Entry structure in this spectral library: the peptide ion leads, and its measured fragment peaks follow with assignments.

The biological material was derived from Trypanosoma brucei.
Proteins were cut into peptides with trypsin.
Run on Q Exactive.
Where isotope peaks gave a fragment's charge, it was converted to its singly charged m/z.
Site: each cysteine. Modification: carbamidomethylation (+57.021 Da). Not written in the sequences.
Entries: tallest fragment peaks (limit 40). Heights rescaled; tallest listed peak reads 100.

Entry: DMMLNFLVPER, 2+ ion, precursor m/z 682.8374
mass=104.053;height=22 = imm M, mass=115.087;height=14, mass=120.081;height=25 = imm F, mass=129.102;height=7, mass=136.076;height=15, mass=143.082;height=10, mass=159.092;height=6, mass=171.077;height=18,
mass=175.119;height=43 = y(1), mass=201.123;height=6, mass=215.139;height=7, mass=217.137;height=11, mass=219.080;height=40 = a(2), mass=242.150;height=11, mass=247.075;height=69 = b(2), mass=256.167;height=8,
mass=261.121;height=10, mass=263.139;height=8, mass=269.161;height=9, mass=333.093;height=6, mass=359.174;height=6 = internal MLN, mass=378.116;height=29 = b(3), mass=384.189;height=16 = y(3)-NH3, mass=401.215;height=97 = y(3),
mass=500.284;height=42 = y(4), mass=537.316;height=23, mass=538.307;height=19, mass=612.711;height=5, mass=613.368;height=46 = y(5), mass=635.353;height=100, mass=706.387;height=16, mass=707.402;height=7,
mass=745.489;height=7, mass=760.438;height=38 = y(6), mass=874.482;height=96 = y(7), mass=987.565;height=45 = y(8), mass=1118.606;height=17 = y(9), mass=1120.641;height=6, mass=1121.666;height=11, mass=1137.428;height=7
ID confidence: 0.99

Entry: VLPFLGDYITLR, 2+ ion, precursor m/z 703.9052
mass=101.071;height=7, mass=102.055;height=8, mass=104.053;height=5, mass=110.072;height=5, mass=120.081;height=51 = imm F, mass=129.102;height=10, mass=130.065;height=7, mass=136.076;height=21 = imm Y,
mass=147.113;height=8, mass=159.092;height=7, mass=159.113;height=17, mass=172.072;height=12, mass=173.129;height=8, mass=175.119;height=30 = y(1), mass=185.165;height=29 = a(2), mass=187.108;height=6,
mass=187.144;height=6 = internal IT-CO, mass=197.129;height=6 = internal IT-H2O, mass=201.124;height=7, mass=213.160;height=12 = b(2), mass=215.140;height=5 = internal IT, mass=217.134;height=74 = internal PF-CO, mass=229.119;height=5, mass=233.165;height=8,
mass=245.129;height=56 = internal PF, mass=301.188;height=9, mass=319.141;height=16, mass=358.214;height=16 = internal LPF, mass=530.259;height=6 = internal PFLGD, mass=665.402;height=37 = y(5), mass=780.427;height=10 = y(6), mass=837.448;height=88 = y(7),
mass=841.458;height=16, mass=950.533;height=100 = y(8), mass=972.505;height=8, mass=973.504;height=27, mass=1051.486;height=16, mass=1086.574;height=7, mass=1097.603;height=45 = y(9), mass=1194.654;height=85 = y(10)
ID confidence: 0.99